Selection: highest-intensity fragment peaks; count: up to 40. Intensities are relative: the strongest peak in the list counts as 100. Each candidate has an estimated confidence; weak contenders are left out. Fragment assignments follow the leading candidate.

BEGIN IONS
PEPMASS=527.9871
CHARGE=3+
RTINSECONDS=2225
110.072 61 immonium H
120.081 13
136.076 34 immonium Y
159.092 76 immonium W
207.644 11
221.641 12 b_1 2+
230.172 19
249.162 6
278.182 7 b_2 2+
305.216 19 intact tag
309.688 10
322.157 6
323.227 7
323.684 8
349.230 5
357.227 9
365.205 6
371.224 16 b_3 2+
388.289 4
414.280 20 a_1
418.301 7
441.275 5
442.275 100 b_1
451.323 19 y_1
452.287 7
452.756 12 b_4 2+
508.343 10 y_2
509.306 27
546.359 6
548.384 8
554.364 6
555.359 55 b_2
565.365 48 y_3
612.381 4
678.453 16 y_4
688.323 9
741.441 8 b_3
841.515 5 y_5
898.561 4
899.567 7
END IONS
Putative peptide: (+304.21)-HIWYIGGK(+304.21)
Assignment confidence: 99%
Modified residues: a TMTpro tag on the N-terminus and a TMTpro tag on K8
Molecular formula: C64[13C]14H118N14[15N]4O16
Calculated mass: 1580.9324 Da
Explained intensity: 73%
Bond coverage: 7 of 7
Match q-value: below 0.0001
Protein: Serine/threonine-protein kinase BRSK2 (Brsk2, Q69Z98)
Protein positions: 268-275
Measured neutral mass: 1580.939 Da
Order not shown by the fragments: none

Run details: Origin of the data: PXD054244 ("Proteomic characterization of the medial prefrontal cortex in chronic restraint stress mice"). Sample: Mus musculus. Experimental condition: material: medial prefrontal cortex. Enzyme: trypsin. Data acquired on Orbitrap Fusion Lumos.